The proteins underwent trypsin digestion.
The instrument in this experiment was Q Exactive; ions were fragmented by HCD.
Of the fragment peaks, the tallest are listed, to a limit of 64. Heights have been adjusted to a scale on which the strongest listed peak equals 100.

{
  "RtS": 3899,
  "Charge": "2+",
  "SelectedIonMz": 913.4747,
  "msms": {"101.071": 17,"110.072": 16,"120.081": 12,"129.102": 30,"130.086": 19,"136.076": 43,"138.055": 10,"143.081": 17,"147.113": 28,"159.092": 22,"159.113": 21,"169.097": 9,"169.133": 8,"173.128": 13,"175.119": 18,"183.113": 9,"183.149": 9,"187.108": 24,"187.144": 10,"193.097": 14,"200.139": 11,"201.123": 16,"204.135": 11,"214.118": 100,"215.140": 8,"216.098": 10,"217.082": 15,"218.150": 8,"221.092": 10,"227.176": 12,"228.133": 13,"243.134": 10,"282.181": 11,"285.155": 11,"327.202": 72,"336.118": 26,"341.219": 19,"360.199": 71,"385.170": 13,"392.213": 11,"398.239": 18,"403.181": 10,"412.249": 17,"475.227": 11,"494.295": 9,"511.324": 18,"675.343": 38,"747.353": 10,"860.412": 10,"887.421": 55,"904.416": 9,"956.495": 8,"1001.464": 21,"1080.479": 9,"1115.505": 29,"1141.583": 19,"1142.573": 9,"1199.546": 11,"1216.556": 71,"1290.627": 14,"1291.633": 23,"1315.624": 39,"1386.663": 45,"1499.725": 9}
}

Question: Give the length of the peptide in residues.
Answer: 17 residues in total.

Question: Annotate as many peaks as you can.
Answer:
y1 175.119
y3 360.199
y4 475.227
y6 675.343
y8 887.421
y9 1001.464
y10 1115.505
y11 1216.556
y12 1315.624
y13 1386.663
b2 214.118
b3 327.202
b5 511.324
b5-NH3 494.295
int(VT-CO) 173.128
int(VT-H2O) 183.113
int(NL-CO) 200.139
int(VT) 201.123
int(TN) 216.098
int(LL) 227.176
int(NL) 228.133
int(NLL) 341.219
immonium Q 101.071

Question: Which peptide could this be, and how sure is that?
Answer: VNLLAVTNNPDSLDGQR - 99%

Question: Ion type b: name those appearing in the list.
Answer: b2, b3 and b5.